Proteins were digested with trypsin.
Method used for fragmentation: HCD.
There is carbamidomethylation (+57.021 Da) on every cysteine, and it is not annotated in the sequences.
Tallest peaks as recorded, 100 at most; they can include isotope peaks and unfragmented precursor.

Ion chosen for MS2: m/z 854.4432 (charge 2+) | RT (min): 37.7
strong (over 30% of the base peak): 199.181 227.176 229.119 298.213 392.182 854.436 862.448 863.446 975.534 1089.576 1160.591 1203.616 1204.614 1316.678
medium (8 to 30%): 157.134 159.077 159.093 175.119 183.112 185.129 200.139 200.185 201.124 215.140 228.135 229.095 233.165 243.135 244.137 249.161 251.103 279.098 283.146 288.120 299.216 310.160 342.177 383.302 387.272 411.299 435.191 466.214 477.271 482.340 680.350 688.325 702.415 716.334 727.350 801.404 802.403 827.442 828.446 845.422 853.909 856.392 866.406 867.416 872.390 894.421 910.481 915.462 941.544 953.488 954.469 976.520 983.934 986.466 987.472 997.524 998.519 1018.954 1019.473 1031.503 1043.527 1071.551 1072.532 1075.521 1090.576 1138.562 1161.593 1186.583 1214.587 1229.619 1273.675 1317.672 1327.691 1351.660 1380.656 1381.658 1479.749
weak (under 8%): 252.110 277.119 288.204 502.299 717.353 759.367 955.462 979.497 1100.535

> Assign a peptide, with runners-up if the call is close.
IDYINNICSLDVLR (firm)

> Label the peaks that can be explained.
y1 175.12
a2 201.12
b2 229.12
y2 288.20
internal-INN 342.18
y3 387.27
b3 392.18
y4 502.30
y6 702.42
precursor^2 854.44
y7 862.45
y7 iso1 863.45
y8 975.53
y9 1089.58
y9 iso1 1090.58
y10-17 1186.58
y10 1203.62
y10 iso1 1204.61

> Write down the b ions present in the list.
b2 and b3.

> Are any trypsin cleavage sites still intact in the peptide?
No site was missed.